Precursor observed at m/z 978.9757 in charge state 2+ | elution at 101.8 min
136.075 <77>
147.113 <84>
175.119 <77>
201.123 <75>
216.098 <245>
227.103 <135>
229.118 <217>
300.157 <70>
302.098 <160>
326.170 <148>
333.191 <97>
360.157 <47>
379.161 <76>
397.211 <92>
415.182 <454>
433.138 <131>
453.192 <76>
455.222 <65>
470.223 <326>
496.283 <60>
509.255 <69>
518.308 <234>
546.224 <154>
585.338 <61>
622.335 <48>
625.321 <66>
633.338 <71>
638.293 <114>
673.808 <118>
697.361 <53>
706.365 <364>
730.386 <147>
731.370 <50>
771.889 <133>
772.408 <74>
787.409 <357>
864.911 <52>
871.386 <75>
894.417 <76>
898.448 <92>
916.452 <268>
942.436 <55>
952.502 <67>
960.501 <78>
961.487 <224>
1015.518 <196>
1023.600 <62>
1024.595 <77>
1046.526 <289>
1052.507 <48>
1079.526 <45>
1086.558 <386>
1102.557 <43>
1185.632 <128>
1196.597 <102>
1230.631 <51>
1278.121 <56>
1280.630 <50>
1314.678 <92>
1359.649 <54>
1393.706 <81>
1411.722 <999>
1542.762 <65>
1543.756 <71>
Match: LDADMPEVAVEGPN[Deamidated]GKWK
Reliability: confident, 99%
Not ruled out: -
Chemical formula: C86H133N21O29S | Mass error: +3.6 ppm | Share of listed intensity explained: 66% | Bonds covered: 15 of 17 | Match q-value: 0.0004 | Source protein: Neuroblast differentiation-associated protein AHNAK (AHNAK, Q09666) | Location: 2353-2370 | Protein's organism: Homo sapiens | Precursor neutral mass: 1955.937 Da
Fragment matches: y1 (147.113), a2 (201.123), int(PE) (227.103), b2 (229.118), b3 (300.157), int(DAD) (302.098), int(PEV) (326.170), y2 (333.191), int(PEVA) (397.211), b4 (415.182), int(DADM) (433.138), y4 (518.308), b5 (546.224), int(PEVAVE) (625.321), y5 (633.338), y13-H2O²⁺ (697.361), y13²⁺ (706.365), y6 (730.386), y14²⁺ (771.889), y7 (787.409), y16²⁺ (864.911), b8 (871.386), y8-H2O (898.448), y8 (916.452), y9 (1015.518), y10 (1086.558), y11 (1185.632), y12 (1314.678), y13-H2O (1393.706), y13 (1411.722), y14 (1542.762), y14+i (1543.756)

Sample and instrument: Species in the dataset: Homo sapiens and Mus musculus. Protease: trypsin. For these measurements the instrument was Q Exactive.